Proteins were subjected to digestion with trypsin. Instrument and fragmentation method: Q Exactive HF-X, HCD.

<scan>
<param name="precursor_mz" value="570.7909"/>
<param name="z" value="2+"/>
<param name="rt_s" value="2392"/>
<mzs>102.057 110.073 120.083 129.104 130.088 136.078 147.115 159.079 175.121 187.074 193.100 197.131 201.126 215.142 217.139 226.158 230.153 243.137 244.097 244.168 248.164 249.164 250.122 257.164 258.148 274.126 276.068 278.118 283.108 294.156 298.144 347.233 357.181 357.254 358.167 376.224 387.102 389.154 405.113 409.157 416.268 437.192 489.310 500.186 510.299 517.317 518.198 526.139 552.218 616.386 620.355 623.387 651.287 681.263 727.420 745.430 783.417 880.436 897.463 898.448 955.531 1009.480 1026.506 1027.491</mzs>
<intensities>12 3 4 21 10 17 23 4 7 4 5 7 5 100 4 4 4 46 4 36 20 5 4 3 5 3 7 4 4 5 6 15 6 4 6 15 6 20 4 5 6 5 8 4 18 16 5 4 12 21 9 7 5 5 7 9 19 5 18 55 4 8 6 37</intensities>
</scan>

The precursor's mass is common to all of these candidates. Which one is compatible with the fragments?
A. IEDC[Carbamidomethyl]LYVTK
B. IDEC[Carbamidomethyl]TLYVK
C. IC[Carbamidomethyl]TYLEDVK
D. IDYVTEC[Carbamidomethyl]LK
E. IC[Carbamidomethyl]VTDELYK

The peptide is IEDC[Carbamidomethyl]LYVTK (A).

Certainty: 0.99
Interpreted peaks: 102.057 -> imm(E); 129.104 -> y1-H2O; 130.088 -> y1-NH3; 136.078 -> imm(Y); 147.115 -> y1; 201.126 -> int. VT; 215.142 -> a2; 230.153 -> y2-H2O; 243.137 -> b2; 248.164 -> y2; 274.126 -> int. C[Carbamidomethyl]L; 276.068 -> int. DC[Carbamidomethyl]; 347.233 -> y3; 358.167 -> b3; 387.102 -> int. EDC[Carbamidomethyl]-H2O; 389.154 -> int. DC[Carbamidomethyl]L; 405.113 -> int. EDC[Carbamidomethyl]; 437.192 -> int. C[Carbamidomethyl]LY; 500.186 -> b4-H2O; 510.299 -> y4; 518.198 -> b4; 552.218 -> int. DC[Carbamidomethyl]LY; 623.387 -> y5; 783.417 -> y6; 880.436 -> y7-H2O; 898.448 -> y7; 1009.480 -> y8-H2O; 1027.491 -> y8
Apparently also in the isolation window: LENYMLTQK (2+, m/z 570.30): 357.181 -> b3; 376.224 -> y3; 489.310 -> y4; 620.355 -> y5; 651.287 -> b5; 897.463 -> y7; 1026.506 -> y8